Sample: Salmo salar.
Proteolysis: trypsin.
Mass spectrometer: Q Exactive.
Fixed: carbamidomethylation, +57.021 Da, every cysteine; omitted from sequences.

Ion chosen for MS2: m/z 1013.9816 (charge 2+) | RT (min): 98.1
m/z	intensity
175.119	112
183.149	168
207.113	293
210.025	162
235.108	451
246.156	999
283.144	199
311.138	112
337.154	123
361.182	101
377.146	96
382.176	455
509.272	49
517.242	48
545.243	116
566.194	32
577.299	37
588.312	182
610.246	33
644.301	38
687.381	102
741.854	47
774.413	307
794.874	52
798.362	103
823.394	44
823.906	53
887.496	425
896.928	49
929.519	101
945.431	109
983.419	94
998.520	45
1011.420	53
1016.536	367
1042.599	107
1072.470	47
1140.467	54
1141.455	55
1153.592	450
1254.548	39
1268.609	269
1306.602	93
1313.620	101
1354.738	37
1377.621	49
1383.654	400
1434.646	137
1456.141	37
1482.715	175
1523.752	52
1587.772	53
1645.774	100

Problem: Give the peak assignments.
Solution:
* 175.12 = y1+
* 246.16 = y2+
* 361.18 = y3+
* 588.31 = y5+
* 687.38 = y6+
* 774.41 = y7+
* 887.50 = y8+
* 1016.54 = y9+
* 1153.59 = y10+
* 577.30 = y10++
* 1268.61 = y11+
* 1383.65 = y12+
* 1482.72 = y13+
* 741.85 = y13++
* 1645.77 = y14+
* 823.39 = y14++
* 896.93 = y15++
* 235.11 = b2+
* 382.18 = b3+
* 545.24 = b4+
* 644.30 = b5+
* 1011.42 = b8+
* 1140.47 = b9+
* 998.52 = y9-H2O+
* 207.11 = a2+
* 517.24 = a4+
* 983.42 = a8+
* 283.14 = internal-FY-CO
* 311.14 = internal-FY

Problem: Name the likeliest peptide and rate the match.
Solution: SFFYVDDHELSVNIDAR, very high

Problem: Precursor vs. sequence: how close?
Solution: From the calculated m/z, 1013.9789, an error of +2.7 ppm follows.

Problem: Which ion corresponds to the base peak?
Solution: The peak at m/z 246.156 is y2+: the last 2 residues (AR), charge 1+.

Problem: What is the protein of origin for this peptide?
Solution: Complement C3 isoform X1 (LOC106564830, A0A1S3L7F1), residues 241 to 257.

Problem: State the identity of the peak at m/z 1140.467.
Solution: The peak at m/z 1140.467 is assigned to b9+, which represents the first 9 residues (SFFYVDDHE), charge 1+.